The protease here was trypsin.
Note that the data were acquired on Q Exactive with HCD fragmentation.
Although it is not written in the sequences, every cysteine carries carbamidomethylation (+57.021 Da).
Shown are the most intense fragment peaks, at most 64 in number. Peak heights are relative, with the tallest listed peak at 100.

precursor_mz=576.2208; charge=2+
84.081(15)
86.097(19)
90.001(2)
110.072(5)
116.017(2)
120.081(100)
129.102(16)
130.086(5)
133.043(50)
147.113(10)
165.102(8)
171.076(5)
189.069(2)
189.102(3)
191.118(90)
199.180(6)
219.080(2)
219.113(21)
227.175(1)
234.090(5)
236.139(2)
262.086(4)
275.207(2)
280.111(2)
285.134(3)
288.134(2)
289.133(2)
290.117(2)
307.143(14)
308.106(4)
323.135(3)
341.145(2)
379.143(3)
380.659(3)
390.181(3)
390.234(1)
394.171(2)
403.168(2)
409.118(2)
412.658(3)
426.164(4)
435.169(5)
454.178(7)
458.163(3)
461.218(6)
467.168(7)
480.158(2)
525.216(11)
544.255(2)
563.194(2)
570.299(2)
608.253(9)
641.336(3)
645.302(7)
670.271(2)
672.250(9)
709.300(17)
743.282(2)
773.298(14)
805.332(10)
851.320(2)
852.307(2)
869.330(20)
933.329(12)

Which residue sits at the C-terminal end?
K, that is, lysine.

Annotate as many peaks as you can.
84.081 -> immonium K-17, 120.081 -> immonium F, 129.102 -> y1-18, 130.086 -> y1-17, 133.043 -> immonium C(cam), 147.113 -> y1, 191.118 -> a2, 219.080 -> internal M[Oxidation]A, 219.113 -> b2, 234.090 -> internal CT-28, 262.086 -> internal CT, 280.111 -> internal FC-28, 289.133 -> y2-18, 290.117 -> y2-17, 307.143 -> y2, 308.106 -> internal FC, 379.143 -> b3, 390.181 -> y3-64, 409.118 -> internal CTM[Oxidation], 435.169 -> y7-64^2, 454.178 -> y3, 458.163 -> y7-18^2, 461.218 -> y4-64, 467.168 -> y7^2, 480.158 -> internal CTM[Oxidation]A, 525.216 -> y4, 608.253 -> y5-64, 672.250 -> y5, 709.300 -> y6-64, 773.298 -> y6, 869.330 -> y7-64, 933.329 -> y7

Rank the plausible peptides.
  AFCTM[Oxidation]AM[Oxidation]CK (confident)

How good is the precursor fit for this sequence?
theoretical_mz=576.2212; error=-0.8 ppm.